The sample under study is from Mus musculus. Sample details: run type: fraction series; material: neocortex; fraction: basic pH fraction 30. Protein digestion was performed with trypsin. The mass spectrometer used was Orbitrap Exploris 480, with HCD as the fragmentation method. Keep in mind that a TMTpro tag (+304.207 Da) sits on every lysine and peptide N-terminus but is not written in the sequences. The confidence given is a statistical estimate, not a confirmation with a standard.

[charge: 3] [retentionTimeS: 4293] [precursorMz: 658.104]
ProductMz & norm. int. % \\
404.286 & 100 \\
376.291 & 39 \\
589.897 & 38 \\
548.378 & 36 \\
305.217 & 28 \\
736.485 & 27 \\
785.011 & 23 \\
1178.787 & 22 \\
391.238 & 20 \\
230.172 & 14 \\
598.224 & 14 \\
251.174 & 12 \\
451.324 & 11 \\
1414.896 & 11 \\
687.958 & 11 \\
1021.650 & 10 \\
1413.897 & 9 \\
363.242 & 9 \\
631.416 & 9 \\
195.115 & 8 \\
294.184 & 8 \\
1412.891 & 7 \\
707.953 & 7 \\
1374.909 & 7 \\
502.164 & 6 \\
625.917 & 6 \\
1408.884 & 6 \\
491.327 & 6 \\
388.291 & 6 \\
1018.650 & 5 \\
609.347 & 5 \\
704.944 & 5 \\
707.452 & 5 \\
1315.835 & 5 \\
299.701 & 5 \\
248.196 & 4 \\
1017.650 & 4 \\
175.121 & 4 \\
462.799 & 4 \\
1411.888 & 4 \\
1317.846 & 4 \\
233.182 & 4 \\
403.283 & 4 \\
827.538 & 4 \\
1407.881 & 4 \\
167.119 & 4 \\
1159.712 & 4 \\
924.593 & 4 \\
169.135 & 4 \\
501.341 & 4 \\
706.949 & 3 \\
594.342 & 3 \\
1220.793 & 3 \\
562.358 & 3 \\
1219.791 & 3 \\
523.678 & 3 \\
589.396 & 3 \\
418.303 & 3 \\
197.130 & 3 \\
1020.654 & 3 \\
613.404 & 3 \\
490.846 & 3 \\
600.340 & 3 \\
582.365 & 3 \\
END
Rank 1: VPPPVPTKPK
Match confidence: secure
Chemical formula: C75[13C]21H161N15[15N]6O21 | Calculated mass: 1971.2703 Da | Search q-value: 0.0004
Explained peaks: internal-PP-CO at 167.119, internal-PV-CO at 169.135, internal-PP at 195.115, internal-PV at 197.130, internal-PPV at 294.184, intact tag at 305.217, a1 at 376.291, internal-PPPV at 391.238, b1 at 404.286, y1 at 451.324, y3++ at 490.846, y8+++ at 491.327, b2 at 501.341, y9+++ at 523.678, y2 at 548.378, y5++ at 589.897, internal-PTK-H2O at 613.404, internal-PTK at 631.416, y7++ at 687.958, y8++ at 736.485, y9++ at 785.011, internal-PVPTK at 827.538, internal-PPVPTK at 924.593, y5 at 1178.787, y7 at 1374.909